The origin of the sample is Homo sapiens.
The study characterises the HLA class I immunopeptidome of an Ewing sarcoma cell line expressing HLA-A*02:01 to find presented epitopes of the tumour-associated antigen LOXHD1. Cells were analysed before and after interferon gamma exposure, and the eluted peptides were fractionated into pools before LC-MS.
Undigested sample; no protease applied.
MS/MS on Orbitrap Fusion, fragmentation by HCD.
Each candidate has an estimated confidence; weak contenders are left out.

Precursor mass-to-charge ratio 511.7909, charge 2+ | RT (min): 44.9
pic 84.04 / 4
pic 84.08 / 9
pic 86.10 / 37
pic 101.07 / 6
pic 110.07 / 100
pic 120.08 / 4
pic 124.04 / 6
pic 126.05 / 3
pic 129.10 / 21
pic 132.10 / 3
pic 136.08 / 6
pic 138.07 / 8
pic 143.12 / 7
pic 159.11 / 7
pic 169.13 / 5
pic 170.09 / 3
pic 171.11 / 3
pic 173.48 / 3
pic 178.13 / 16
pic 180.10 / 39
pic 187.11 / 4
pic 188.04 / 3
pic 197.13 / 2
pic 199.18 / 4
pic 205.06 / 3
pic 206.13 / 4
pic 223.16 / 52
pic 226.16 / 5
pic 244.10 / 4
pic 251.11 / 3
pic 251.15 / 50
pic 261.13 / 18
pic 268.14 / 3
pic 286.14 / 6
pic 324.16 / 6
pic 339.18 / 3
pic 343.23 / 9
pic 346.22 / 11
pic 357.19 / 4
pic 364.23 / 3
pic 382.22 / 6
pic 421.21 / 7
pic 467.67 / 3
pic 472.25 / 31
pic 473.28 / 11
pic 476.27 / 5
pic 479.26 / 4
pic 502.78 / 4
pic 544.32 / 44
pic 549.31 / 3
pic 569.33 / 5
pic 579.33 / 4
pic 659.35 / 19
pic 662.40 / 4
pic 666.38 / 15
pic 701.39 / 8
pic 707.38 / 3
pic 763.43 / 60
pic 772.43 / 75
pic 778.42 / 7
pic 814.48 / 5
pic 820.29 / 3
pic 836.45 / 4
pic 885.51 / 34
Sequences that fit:
#1 HLLDGIQRA - 99%
Molecular formula: C44H75N15O13 | Theoretical neutral mass: 1021.5669 Da | Share of listed intensity explained: 54% | Bonds covered: 4 of 8 | From protein: Cysteine sulfinic acid decarboxylase (CSAD, Q9Y600)
Annotated peaks:
pic 84.04 / 4 Q-NH3 immonium
pic 84.08 / 9 ?
pic 86.10 / 37 L/I immonium
pic 101.07 / 6 Q immonium
pic 110.07 / 100 H immonium
pic 120.08 / 4 ?
pic 124.04 / 6 ?
pic 126.05 / 3 ?
pic 129.10 / 21 ?
pic 132.10 / 3 ?
pic 136.08 / 6 ?
pic 138.07 / 8 ?
pic 143.12 / 7 internal-GI-CO
pic 159.11 / 7 ?
pic 169.13 / 5 ?
pic 170.09 / 3 ?
pic 171.11 / 3 internal-GI
pic 173.48 / 3 ?
pic 178.13 / 16 ?
pic 180.10 / 39 ?
pic 187.11 / 4 ?
pic 188.04 / 3 ?
pic 197.13 / 2 ?
pic 199.18 / 4 ?
pic 205.06 / 3 ?
pic 206.13 / 4 ?
pic 223.16 / 52 a2
pic 226.16 / 5 ?
pic 244.10 / 4 ?
pic 251.11 / 3 ?
pic 251.15 / 50 b2
pic 261.13 / 18 ?
pic 268.14 / 3 ?
pic 286.14 / 6 internal-LDG
pic 324.16 / 6 ?
pic 339.18 / 3 ?
pic 343.23 / 9 ?
pic 346.22 / 11 b3-H2O
pic 357.19 / 4 y3-NH3
pic 364.23 / 3 b3
pic 382.22 / 6 ?
pic 421.21 / 7 ?
pic 467.67 / 3 ?
pic 472.25 / 31 ?
pic 473.28 / 11 ?
pic 476.27 / 5 ?
pic 479.26 / 4 b4
pic 502.78 / 4 p-H2O++
pic 544.32 / 44 y5
pic 549.31 / 3 ?
pic 569.33 / 5 ?
pic 579.33 / 4 ?
pic 659.35 / 19 y6
pic 662.40 / 4 ?
pic 666.38 / 15 ?
pic 701.39 / 8 ?
pic 707.38 / 3 ?
pic 763.43 / 60 ?
pic 772.43 / 75 y7
pic 778.42 / 7 ?
pic 814.48 / 5 ?
pic 820.29 / 3 ?
pic 836.45 / 4 ?
pic 885.51 / 34 y8
Likely interfering peptide: LM[Oxidation]PPPEPKV, charge 2, m/z 512.28; its peaks: 261.13 b2 | 343.23 y3 | 569.33 y5 | 666.38 y6 | 763.43 y7